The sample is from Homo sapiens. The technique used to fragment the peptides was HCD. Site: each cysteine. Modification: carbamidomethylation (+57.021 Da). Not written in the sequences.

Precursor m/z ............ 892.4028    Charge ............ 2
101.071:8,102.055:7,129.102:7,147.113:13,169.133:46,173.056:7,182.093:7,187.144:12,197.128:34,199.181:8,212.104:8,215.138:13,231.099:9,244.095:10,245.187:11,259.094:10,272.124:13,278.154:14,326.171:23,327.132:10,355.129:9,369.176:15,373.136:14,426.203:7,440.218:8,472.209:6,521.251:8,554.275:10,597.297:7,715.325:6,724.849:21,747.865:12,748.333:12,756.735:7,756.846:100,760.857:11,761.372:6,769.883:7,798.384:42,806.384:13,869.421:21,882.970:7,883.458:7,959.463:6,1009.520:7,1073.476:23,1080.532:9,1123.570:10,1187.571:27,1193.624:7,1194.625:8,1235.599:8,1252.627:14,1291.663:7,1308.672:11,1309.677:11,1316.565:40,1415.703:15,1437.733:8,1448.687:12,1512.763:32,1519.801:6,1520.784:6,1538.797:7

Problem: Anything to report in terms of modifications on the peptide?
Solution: Yes, namely oxidation on M9.

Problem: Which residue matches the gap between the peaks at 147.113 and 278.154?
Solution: The step is 131.041; methionine (M) has residue mass 131.040 and matches it.

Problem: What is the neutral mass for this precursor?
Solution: Taking the proton mass 1.00728 off the m/z and then multiplying by 2 gives 1782.791 Da.

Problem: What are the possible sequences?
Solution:
#1 GDVPVENGM(+15.99)APFFEMK | near certain

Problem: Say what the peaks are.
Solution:
- 102.055: immonium E
- 129.102: y1-H2O
- 147.113: y1
- 173.056: b2
- 272.124: b3
- 278.154: y2
- 326.171: internal PVE
- 369.176: b4
- 724.849: y13-CH4SO++
- 748.333: y13-NH3++
- 756.846: y13++
- 798.384: y6
- 806.384: y14++
- 869.421: y7
- 1073.476: y9
- 1316.565: y11
- 1448.687: y13-CH4SO